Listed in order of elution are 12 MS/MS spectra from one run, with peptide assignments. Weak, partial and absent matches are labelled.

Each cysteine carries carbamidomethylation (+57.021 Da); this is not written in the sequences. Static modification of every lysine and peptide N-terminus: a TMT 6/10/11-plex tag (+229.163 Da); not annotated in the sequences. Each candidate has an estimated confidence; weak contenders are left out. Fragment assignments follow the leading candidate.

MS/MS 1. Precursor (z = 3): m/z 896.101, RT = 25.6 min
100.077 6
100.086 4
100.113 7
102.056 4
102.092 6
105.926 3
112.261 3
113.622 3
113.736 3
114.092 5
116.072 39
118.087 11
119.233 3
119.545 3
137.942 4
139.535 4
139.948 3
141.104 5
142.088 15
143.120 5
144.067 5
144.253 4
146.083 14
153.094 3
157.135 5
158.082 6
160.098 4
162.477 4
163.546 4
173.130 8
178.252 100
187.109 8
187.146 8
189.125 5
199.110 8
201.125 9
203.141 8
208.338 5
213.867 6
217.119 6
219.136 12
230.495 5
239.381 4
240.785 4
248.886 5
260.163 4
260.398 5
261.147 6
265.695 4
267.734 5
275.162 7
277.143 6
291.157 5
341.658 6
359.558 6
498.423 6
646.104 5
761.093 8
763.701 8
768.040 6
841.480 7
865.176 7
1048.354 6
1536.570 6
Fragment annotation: no assignments
Interpretation: unidentified
Measured neutral mass: 2685.281 Da

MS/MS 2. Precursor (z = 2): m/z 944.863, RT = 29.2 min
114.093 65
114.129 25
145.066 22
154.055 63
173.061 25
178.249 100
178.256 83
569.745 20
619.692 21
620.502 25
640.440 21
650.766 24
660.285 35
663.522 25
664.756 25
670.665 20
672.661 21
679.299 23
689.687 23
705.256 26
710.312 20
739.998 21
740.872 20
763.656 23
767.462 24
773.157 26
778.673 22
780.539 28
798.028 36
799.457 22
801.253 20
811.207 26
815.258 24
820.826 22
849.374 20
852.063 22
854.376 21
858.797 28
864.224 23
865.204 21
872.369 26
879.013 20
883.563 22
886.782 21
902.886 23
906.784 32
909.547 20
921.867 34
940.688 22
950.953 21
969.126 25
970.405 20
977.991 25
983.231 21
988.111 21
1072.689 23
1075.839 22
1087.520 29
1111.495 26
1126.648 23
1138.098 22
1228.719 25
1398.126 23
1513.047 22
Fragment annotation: no assignments
Interpretation: no reliable match
Measured neutral mass: 1887.711 Da

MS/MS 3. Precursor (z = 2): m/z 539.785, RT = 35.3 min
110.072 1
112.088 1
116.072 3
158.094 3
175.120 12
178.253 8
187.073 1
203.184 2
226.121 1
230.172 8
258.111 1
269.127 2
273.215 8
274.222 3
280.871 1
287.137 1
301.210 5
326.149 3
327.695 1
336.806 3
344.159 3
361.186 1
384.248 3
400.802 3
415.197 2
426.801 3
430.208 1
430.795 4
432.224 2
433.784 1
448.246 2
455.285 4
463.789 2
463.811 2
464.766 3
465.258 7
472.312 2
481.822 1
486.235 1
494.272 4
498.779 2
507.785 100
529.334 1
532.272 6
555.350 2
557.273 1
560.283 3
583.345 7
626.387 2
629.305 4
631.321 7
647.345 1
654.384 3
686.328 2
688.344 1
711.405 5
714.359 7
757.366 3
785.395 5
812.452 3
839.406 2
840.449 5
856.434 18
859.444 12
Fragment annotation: 175.12 [y1 +R], 361.19 [y3 +GE], 432.22 [y4 +A], 560.28 [y5 +Q], 631.32 [y6 +A], 301.21 [b1 +A], 448.25 [b2 +M[Oxidation]], 647.35 [b4 +AQ], 158.09 [y1-NH3], 287.14 [y2-NH3], 344.16 [y3-NH3], 415.20 [y4-NH3], 714.36 [y7-CH4SO], 384.25 [b2-CH4SO], 455.29 [b3-CH4SO], 583.35 [b4-CH4SO], 654.38 [b5-CH4SO], 711.41 [b6-CH4SO], 840.45 [b7-CH4SO], 273.22 [a1], 507.79 [parent-CH4SO++], 112.09 [imm(R-NH3)], 230.17 [cleaved tag]
Interpretation: AM[Oxidation]AQAGER
Assignment confidence: fairly high, 95%
Other possibilities: none
Explained intensity: 60%
Measured neutral mass: 1077.555 Da

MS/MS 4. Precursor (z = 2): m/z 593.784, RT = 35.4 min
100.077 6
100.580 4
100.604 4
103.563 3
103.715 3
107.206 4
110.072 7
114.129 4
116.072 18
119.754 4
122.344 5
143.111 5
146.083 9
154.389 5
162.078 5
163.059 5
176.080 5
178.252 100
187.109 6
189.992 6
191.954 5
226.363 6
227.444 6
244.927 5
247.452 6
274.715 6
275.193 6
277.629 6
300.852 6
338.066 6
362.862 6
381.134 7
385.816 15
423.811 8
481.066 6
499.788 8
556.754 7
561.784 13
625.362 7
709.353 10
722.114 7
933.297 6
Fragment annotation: no assignments
Interpretation: no peptide assigned
Measured neutral mass: 1185.553 Da

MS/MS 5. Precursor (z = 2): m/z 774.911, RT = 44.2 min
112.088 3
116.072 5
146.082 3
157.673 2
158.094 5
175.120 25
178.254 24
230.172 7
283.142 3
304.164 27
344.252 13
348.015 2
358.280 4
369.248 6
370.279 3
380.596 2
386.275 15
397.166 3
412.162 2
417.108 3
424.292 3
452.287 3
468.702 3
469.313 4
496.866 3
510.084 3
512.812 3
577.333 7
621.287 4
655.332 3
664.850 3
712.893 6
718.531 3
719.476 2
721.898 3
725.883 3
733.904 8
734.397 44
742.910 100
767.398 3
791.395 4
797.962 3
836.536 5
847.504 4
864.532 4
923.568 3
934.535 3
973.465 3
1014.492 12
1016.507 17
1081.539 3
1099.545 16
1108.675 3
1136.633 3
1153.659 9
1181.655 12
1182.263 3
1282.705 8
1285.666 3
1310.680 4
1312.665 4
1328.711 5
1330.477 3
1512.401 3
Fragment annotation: 175.12 [y1 +R], 304.16 [y2 +E], 621.29 [y5 +STE], 791.40 [y7 +GI], 1016.51 [y9 +PQ], 386.28 [b1 +R], 158.09 [y1-NH3], 1099.55 [y10-CH4SO], 469.31 [b2-CH4SO], 864.53 [b6-CH4SO], 1181.66 [b9-CH4SO], 358.28 [a1], 742.91 [parent-CH4SO++], 112.09 [imm(R-NH3)], 230.17 [cleaved tag]
Interpretation: RM[Oxidation]PQGISTEER
Assignment confidence: medium, 80%
Other possibilities: none
Measured neutral mass: 1547.807 Da

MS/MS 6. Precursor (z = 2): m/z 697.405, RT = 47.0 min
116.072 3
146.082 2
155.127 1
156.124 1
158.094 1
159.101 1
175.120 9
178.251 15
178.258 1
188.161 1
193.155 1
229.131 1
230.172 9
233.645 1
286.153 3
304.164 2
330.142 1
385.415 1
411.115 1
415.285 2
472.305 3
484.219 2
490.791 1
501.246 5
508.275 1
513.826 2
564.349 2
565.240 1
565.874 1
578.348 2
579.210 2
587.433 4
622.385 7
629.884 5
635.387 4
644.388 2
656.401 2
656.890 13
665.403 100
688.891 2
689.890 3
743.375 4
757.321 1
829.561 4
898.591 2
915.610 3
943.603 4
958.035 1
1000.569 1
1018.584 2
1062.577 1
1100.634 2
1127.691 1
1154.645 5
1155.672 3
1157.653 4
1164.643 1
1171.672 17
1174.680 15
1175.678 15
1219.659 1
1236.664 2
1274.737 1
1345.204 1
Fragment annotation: 175.12 [y1 +R], 304.16 [y2 +E], 565.24 [y4 +NM[Oxidation]], 587.43 [b1 +K], 829.56 [b3 +LE], 943.60 [b4 +N], 472.31 [b4++], 158.09 [y1-NH3], 286.15 [y2-H2O], 501.25 [y4-CH4SO], 743.38 [y6-CH4SO], 915.61 [a4], 665.40 [parent-CH4SO++], 688.89 [parent-NH3++], 230.17 [cleaved tag]
Interpretation: KLENM[Oxidation]ER
Assignment confidence: medium, 80%
Other possibilities: none
Measured neutral mass: 1392.795 Da

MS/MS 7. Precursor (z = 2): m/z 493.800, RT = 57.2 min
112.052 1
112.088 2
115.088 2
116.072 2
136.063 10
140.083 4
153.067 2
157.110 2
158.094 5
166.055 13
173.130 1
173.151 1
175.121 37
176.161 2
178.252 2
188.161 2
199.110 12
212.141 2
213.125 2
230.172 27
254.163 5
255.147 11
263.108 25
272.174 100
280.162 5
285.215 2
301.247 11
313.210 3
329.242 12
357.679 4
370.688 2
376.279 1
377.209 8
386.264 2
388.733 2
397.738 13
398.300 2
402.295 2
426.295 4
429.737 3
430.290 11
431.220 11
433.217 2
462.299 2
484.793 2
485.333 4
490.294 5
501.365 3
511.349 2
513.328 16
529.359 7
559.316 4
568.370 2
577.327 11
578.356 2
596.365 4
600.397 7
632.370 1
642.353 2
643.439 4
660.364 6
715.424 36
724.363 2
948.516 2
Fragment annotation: 175.12 [y1 +R], 272.17 [y2 +P], 329.24 [b1 +V], 430.29 [b2 +T], 529.36 [b3 +V], 600.40 [b4 +A], 715.42 [b5 +D], 157.11 [y1-H2O], 158.09 [y1-NH3], 254.16 [y2-H2O], 255.15 [y2-NH3], 511.35 [b3-H2O], 301.25 [a1], 402.30 [a2], 501.37 [a3], 484.79 [parent-H2O++], 112.09 [imm(R-NH3)], 230.17 [cleaved tag]
Interpretation: VTVADPR
Assignment confidence: medium, 80%
Other possibilities: none
Measured neutral mass: 985.585 Da

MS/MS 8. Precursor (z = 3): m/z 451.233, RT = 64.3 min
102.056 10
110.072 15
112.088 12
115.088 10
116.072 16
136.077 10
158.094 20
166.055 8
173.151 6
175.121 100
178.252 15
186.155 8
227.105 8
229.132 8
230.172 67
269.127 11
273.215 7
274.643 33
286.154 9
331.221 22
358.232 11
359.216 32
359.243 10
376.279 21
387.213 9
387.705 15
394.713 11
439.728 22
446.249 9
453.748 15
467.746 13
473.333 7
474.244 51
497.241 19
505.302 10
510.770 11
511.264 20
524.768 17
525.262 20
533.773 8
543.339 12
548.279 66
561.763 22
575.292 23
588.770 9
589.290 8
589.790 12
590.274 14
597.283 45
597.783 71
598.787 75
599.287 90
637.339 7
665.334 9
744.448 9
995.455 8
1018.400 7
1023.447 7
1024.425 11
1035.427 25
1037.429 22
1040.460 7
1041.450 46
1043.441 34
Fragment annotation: no assignments
Interpretation: none found
Measured neutral mass: 1350.677 Da

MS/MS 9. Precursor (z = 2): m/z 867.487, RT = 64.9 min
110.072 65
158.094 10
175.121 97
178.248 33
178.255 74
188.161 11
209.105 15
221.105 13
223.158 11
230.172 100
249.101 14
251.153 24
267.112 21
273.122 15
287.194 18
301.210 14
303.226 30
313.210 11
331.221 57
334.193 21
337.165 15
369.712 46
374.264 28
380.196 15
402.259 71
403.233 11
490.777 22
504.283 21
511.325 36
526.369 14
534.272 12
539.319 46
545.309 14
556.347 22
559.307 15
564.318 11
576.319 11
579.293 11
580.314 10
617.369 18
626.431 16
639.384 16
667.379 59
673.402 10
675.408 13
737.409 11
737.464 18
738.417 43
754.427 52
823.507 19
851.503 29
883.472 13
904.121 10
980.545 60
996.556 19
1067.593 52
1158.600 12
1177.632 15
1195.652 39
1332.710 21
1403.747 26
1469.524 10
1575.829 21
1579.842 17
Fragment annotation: no assignments
Interpretation: no reliable match
Measured neutral mass: 1732.959 Da

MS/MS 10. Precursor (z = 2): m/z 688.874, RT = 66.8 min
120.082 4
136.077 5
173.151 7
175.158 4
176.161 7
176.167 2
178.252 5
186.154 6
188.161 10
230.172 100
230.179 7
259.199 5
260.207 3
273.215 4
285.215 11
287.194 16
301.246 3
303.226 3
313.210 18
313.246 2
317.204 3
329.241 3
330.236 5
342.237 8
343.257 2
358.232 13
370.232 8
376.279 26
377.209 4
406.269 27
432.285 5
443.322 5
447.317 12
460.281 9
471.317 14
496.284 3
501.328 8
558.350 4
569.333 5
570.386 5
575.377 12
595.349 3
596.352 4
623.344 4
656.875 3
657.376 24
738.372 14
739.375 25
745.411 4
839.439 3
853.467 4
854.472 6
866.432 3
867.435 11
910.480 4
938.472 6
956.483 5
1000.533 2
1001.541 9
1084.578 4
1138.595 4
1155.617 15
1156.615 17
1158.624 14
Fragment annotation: 376.28 [y1 +K], 447.32 [y2 +A], 575.38 [y3 +Q], 853.47 [y5 +YD], 1000.53 [y6 +F], 377.21 [b1 +M[Oxidation]], 558.35 [y3-NH3], 460.28 [b2-CH4SO], 623.34 [b3-CH4SO], 738.37 [b4-CH4SO], 866.43 [b5-CH4SO], 496.28 [a2], 656.88 [parent-CH4SO++], 120.08 [imm(F)], 136.08 [imm(Y)], 230.17 [cleaved tag]
Interpretation: M[Oxidation]FYDQAK
Assignment confidence: medium, 75%
Other possibilities: none
Measured neutral mass: 1375.733 Da

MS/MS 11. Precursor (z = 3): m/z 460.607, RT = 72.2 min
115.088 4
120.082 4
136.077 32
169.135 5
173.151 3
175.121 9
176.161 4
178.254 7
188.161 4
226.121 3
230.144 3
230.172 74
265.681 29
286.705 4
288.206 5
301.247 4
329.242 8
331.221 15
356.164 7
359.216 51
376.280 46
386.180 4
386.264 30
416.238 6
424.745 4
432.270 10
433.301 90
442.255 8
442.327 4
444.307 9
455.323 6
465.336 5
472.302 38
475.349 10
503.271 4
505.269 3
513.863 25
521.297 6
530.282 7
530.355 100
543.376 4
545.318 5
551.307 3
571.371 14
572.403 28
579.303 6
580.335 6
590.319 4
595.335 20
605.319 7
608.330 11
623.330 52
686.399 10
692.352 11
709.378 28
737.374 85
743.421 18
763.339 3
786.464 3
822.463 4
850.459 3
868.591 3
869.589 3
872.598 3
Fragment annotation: 376.28 [y1 +K], 433.30 [y2 +G], 530.36 [y3 +P], 265.68 [y3++], 359.22 [b1 +E], 623.33 [b3 +TY], 737.37 [b4 +N], 850.46 [b5 +L], 442.26 [b2-H2O], 605.32 [b3-H2O], 331.22 [a1], 432.27 [a2], 595.34 [a3], 709.38 [a4], 822.46 [a5], 136.08 [imm(Y)], 230.17 [cleaved tag]
Interpretation: ETYNLPGK
Assignment confidence: fairly high, 85%
Other possibilities: none
Explained intensity: 64%
Measured neutral mass: 1378.799 Da

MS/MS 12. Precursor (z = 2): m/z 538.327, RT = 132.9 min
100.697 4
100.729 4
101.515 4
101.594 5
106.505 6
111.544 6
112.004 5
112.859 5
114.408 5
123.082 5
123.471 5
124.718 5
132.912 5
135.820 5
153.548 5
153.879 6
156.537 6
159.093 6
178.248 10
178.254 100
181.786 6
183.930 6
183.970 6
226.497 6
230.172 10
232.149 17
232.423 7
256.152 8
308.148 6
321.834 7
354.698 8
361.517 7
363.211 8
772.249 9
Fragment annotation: no assignments
Interpretation: unknown
Measured neutral mass: 1074.639 Da

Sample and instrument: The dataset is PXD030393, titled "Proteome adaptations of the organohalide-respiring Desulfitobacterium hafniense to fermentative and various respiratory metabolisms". Organism: Desulfitobacterium hafniense DCB-2. Experimental condition: strain: DCB-2; material: cells; extract: OFF-Gel peptide fraction; fraction: 07. For digestion, trypsin was used. Precursors were fragmented using HCD; instrument: Orbitrap Fusion Lumos.